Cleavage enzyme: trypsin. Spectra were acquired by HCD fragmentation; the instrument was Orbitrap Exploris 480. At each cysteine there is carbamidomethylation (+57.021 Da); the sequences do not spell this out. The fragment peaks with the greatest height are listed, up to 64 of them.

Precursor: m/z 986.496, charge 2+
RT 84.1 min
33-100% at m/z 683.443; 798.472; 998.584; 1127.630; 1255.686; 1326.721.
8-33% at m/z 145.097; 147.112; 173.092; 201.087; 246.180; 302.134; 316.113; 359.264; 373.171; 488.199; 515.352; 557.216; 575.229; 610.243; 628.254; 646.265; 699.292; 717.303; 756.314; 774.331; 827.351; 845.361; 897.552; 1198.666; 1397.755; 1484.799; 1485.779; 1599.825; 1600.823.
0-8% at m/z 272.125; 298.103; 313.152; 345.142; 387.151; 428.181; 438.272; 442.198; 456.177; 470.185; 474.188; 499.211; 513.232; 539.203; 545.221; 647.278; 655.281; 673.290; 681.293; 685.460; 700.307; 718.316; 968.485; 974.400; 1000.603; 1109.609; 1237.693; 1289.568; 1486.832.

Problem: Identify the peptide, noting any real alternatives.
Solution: TAEADSAAGAETVDPAGVIVK
Match confidence: near certain, 99%

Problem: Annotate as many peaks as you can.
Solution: [(1255.686, "y13"), (683.443, "y7"), (1326.721, "y14"), (1127.630, "y11"), (798.472, "y8"), (998.584, "y10"), (1198.666, "y12"), (302.134, "b3"), (173.092, "b2"), (359.264, "y3"), (628.254, "b7-H2O"), (699.292, "b8-H2O"), (717.303, "b8"), (1397.755, "y15"), (646.265, "b7"), (1484.799, "y16"), (488.199, "b5"), (373.171, "b4"), (246.180, "y2"), (1600.823, "y17+i"), (756.314, "b9-H2O"), (145.097, "a2"), (515.352, "y5"), (575.229, "b6"), (147.112, "y1"), (557.216, "b6-H2O"), (316.113, "internal EAD"), (1599.825, "y17"), (774.331, "b9"), (201.087, "internal AE"), (827.351, "b10-H2O"), (845.361, "b10"), (387.151, "internal AEAD"), (470.185, "b5-H2O"), (974.400, "b11"), (298.103, "internal EAD-H2O"), (1109.609, "y11-H2O"), (272.125, "internal AEA"), (438.272, "internal PAGVI"), (345.142, "internal ADSA")]

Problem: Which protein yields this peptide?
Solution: Probable cytosol aminopeptidase (pepA, Q1MIZ4, Rhizobium johnstonii), residues 25 to 45.